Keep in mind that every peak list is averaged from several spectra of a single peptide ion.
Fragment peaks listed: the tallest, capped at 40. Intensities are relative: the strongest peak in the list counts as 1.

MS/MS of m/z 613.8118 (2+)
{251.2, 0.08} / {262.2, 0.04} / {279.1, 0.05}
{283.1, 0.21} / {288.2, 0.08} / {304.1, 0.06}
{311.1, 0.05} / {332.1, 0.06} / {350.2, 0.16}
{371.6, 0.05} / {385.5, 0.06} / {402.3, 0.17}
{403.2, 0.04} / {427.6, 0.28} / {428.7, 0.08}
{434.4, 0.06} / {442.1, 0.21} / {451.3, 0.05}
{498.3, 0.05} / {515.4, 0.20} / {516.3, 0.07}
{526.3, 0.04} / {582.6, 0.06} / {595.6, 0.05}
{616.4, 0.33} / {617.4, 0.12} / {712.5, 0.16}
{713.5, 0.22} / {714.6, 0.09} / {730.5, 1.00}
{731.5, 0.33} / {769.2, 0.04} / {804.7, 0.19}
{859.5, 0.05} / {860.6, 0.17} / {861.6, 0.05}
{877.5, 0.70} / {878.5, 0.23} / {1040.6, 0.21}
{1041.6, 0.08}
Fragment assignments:
m/z 288.2: y2
m/z 402.3: y3
m/z 515.4: y4
m/z 616.4: y5
m/z 730.5: y6
m/z 877.5: y7
m/z 1040.6: y8
m/z 350.2: b3
m/z 498.3: y4-NH3
m/z 713.5: y6-NH3
m/z 859.5: y7-H2O
m/z 860.6: y7-NH3
m/z 332.1: b3-H2O
m/z 712.5: y6-H2O or b6
m/z 403.2: y3 isotope
m/z 516.3: y4 isotope
m/z 617.4: y5 isotope
m/z 714.6: y6-NH3 isotope
m/z 731.5: y6 isotope
m/z 861.6: y7-NH3 isotope
m/z 878.5: y7 isotope
m/z 1041.6: y8 isotope
Proposed peptide: AN[+0.9840]YFNTLNLR, very likely, 95%; ANYFN[+0.9840]TLNLR, long shot, 5%
Localization is not certain.
Intensity explained: 73%; Backbone bonds with an ion: 7 of 9

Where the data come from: Sample species: Escherichia coli. Fragmented by HCD. Low-resolution MS/MS; allow 0.5 m/z on fragment masses.